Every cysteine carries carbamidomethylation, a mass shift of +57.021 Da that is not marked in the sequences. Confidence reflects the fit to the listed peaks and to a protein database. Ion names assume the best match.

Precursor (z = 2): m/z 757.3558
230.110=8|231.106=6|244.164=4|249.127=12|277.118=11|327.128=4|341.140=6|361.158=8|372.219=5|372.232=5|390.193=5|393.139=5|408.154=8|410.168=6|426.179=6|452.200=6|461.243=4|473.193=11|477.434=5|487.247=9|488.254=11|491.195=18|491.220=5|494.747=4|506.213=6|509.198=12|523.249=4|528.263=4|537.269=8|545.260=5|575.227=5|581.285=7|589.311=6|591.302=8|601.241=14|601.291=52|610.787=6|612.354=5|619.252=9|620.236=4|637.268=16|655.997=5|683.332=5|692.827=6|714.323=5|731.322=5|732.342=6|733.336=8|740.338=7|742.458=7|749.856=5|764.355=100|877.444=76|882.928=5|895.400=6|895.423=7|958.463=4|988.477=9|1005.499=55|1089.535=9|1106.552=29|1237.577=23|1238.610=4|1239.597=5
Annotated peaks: y2 +PK (244.16), y3 +Q (372.22), y4 +D (487.25), y5 +N (601.29), y6 +Y (764.36), y7 +I (877.44), y8 +Q (1005.50), y9 +T (1106.55), y10 +M (1237.58), y11 2+ +F (692.83), b2 +EF (277.12), b3 +M (408.15), b4 +T (509.20), b5 +Q (637.27), y8-NH3 (988.48), y8-NH3 2+ (494.75), y9-NH3 (1089.54), y9-NH3 2+ (545.26), y10-NH3 2+ (610.79), b4-H2O (491.20), b5-H2O (619.25), b5-NH3 (620.24), b6-H2O (732.34), b6-NH3 (733.34), b7-H2O (895.40), a2 (249.13), int(TQ) (230.11), int(YND) (393.14)
Top candidate: EFMTQIYNDQPK, near certain
Modifications: none
Precursor error: +3.4 ppm
Share of listed intensity explained: 70%
Precursor neutral mass: 1512.697 Da
Specificity: one end was not made by the enzyme
Order taken from the database: P11-K12

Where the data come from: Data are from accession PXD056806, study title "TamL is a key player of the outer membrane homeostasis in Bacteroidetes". Derived from Flavobacterium johnsoniae. Sample details: medium: CYE medium. Proteins were digested with trypsin. Instrument = timsTOF Pro.